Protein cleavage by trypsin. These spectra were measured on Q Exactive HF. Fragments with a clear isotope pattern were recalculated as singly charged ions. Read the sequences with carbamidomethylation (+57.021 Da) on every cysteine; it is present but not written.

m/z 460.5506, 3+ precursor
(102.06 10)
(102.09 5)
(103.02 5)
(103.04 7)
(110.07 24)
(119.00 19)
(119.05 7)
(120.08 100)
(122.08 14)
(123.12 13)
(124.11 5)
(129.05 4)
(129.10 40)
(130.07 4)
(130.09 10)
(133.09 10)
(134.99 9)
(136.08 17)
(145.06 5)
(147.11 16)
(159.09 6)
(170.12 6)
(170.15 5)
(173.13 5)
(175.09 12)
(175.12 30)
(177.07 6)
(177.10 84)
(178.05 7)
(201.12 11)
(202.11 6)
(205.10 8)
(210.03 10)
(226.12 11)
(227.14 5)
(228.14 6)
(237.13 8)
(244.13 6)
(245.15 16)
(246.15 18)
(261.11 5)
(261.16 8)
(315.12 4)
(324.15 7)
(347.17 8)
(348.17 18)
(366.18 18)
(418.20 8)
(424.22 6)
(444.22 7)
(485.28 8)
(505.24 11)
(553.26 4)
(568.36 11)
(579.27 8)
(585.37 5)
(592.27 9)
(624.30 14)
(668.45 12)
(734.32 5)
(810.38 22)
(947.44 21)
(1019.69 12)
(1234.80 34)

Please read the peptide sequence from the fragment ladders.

Precursor m/z = 460.5506, charge = 3+, neutral mass = 1378.630 Da.

Stepping through the y ions from the C-terminus, beginning from water plus a proton (19.018):
y1 147.11: +128.09 = K
y2 261.16: +114.05 = N
y3 424.22: +163.06 = Y
y4 553.26: +129.04 = E
y5 624.30: +71.04 = A
y6 810.38: +186.08 = W
y7 947.44: +137.06 = H
How far from the last y ion to MH+? 432.20 = a gap, left open

Partial sequence: [432.20 Da]HWAEYNK.

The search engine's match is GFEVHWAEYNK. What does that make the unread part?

432.20: GFEV, 432.201 by calculation
The peptide's calculated mass is 1378.631 Da.

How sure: 99%
Assignments:
- Imm-E, 102.06
- Imm-H, 110.07
- Imm-F, 120.08
- y1-H2O, 129.10
- y1-NH3, 130.09
- Imm-Y, 136.08
- y1, 147.11
- Imm-W, 159.09
- a2, 177.10
- VH internal, 237.13
- y2-NH3, 244.13
- y2, 261.16
- HW internal, 324.15
- EVH-H2O internal, 348.17
- EVH internal, 366.18
- y3, 424.22
- y4, 553.26
- y9-H2O++, 579.27
- y5, 624.30
- y6, 810.38
- y7, 947.44